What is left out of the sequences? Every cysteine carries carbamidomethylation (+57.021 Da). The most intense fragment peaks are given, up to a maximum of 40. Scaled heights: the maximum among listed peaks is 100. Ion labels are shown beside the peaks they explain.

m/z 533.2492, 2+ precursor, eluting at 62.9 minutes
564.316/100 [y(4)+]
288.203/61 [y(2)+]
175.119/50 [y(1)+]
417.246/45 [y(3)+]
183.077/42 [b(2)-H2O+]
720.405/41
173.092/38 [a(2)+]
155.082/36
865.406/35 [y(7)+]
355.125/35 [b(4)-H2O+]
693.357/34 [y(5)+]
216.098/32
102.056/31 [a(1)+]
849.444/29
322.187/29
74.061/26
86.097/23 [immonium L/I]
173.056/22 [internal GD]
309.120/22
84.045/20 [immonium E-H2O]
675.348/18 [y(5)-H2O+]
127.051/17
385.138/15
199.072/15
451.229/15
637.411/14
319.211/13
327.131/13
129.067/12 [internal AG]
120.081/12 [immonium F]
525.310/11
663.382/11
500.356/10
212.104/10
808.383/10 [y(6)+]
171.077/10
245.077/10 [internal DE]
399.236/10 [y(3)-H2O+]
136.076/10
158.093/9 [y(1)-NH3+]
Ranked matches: {"EAGDEFELR": "confident"}
Modified residues: none
Mass error: +6.0 ppm
Backbone bonds with an ion: 7 of 8
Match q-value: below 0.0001
Neutral mass: 1064.484 Da
Order not fixed by the main ion series: E1-A2
Looks chimeric with: TNEGVIEFR, charge 2, m/z 532.77; its peaks: b(2)+ 216.098, y(2)+ 322.187, y(3)+ 451.229, y(5)+ 663.382, y(6)+ 720.405, y(7)+ 849.444

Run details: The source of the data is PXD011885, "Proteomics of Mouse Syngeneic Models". The sample is from Mus musculus. Proteins were subjected to digestion with trypsin. Precursors were fragmented using HCD; instrument: Q Exactive.